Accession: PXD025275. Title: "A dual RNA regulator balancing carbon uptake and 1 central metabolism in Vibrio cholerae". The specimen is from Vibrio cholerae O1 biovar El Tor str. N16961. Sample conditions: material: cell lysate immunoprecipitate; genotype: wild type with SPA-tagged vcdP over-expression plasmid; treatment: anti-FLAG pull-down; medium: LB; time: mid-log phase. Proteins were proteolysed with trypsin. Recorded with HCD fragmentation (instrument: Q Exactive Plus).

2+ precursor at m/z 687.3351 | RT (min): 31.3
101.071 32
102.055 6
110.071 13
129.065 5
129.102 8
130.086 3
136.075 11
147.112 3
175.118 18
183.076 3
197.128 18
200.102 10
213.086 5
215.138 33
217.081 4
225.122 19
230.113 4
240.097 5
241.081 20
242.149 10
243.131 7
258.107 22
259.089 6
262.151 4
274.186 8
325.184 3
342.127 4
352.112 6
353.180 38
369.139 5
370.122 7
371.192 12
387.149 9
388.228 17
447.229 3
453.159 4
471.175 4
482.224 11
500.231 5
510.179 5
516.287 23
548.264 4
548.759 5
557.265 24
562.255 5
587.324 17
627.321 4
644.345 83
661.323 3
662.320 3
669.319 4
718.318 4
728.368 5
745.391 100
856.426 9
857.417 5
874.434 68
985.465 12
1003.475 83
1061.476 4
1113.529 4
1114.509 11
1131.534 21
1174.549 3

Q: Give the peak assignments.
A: 101.071 immonium Q; 102.055 a1+; 129.065 internal GA; 175.118 y1+; 200.102 internal AQ; 215.138 a2+; 225.122 b2-H2O+; 230.113 internal TGA; 240.097 internal QE-H2O; 241.081 internal EE-H2O; 242.149 internal LQ; 243.131 b2+; 258.107 internal QE; 259.089 internal EE; 274.186 y2+; 353.180 b3-H2O+; 369.139 internal QEE-H2O; 371.192 b3+; 387.149 internal QEE; 388.228 y3+; 482.224 b4-H2O+; 500.231 b4+; 516.287 y4+; 557.265 y10-H2O++; 587.324 y5+; 627.321 y6-NH3+; 644.345 y6+; 728.368 y7-NH3+; 745.391 y7+; 856.426 y8-H2O+; 874.434 y8+; 985.465 y9-H2O+; 1003.475 y9+; 1113.529 y10-H2O+; 1114.509 y10-NH3+; 1131.534 y10+

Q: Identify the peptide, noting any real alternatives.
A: ELQEETGAQNVR
Chance of being right: 0.99

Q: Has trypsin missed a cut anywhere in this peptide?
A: No.